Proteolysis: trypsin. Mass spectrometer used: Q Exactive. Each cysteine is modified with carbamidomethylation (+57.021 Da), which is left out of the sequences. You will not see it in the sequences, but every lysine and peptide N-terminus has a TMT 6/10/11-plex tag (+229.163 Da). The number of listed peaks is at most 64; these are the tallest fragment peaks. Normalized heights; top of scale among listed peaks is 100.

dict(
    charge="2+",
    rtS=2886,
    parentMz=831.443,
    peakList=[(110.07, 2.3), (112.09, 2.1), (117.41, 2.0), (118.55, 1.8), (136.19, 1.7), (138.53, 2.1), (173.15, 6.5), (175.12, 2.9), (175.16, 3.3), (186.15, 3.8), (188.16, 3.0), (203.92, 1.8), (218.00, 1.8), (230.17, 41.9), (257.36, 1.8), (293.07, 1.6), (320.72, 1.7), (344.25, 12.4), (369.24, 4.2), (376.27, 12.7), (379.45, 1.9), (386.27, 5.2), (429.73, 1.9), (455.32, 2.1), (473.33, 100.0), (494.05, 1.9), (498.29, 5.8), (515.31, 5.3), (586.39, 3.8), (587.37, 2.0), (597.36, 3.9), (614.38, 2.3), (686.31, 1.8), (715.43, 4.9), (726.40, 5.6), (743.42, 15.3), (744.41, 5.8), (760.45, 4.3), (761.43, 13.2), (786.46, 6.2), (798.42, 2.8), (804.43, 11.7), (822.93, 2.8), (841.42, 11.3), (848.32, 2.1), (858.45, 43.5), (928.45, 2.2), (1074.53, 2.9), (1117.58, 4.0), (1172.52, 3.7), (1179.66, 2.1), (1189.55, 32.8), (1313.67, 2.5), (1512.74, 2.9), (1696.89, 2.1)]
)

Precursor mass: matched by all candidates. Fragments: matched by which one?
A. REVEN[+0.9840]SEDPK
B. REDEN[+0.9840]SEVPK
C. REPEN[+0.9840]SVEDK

A, peptide REVEN[+0.9840]SEDPK.

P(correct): 99%
Peak identities:
376.27 → y1
473.33 → y2
804.43 → y5
386.27 → b1
515.31 → b2
614.38 → b3
743.42 → b4
858.45 → b5
429.73 → b5^2
1074.53 → b7
1189.55 → b8
455.32 → y2-18
498.29 → b2-17
597.36 → b3-17
726.40 → b4-17
841.42 → b5-17
928.45 → b6-17
1172.52 → b8-17
586.39 → a3
715.43 → a4
822.93 → p-17^2
112.09 → imm. R-17
230.17 → cleaved tag